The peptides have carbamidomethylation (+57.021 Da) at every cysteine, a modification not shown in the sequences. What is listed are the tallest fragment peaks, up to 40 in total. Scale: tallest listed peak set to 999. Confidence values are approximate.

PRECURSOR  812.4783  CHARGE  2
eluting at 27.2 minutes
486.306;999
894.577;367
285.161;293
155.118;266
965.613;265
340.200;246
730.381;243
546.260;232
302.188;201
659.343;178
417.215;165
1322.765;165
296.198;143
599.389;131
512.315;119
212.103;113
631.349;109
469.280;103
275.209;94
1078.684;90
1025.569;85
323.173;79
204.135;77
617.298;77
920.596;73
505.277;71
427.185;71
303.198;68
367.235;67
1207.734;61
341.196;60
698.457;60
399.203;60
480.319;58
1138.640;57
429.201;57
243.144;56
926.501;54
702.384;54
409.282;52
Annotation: 275.209 y2+ | 486.306 y4+ | 599.389 y5+ | 698.457 y6+ | 894.577 y8+ | 965.613 y9+ | 1207.734 y11+ | 1322.765 y12+ | 302.188 b2+ | 417.215 b3+ | 546.260 b4+ | 659.343 b5+ | 730.381 b6+ | 926.501 b8+ | 1025.569 b9+ | 1138.640 b10+ | 469.280 y4-NH3+ | 285.161 b2-NH3+ | 399.203 b3-H2O+ | 631.349 a5+ | 702.384 a6+ | 212.103 int. PN | 243.144 int. NK | 296.198 int. PVV | 340.200 int. PNK | 367.235 int. APVV | 409.282 int. PVVI | 429.201 int. DEIA
Peptide matches: {"(+26)-FKDEIAPVVIPNKK": "likely, 80%", "another sequence or form": "unlikely, 20%"}

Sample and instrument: Organism: Fusobacterium nucleatum subsp. nucleatum ATCC 23726. The protease here was trypsin. Fragmentation was carried out by HCD, with Orbitrap Fusion as the instrument.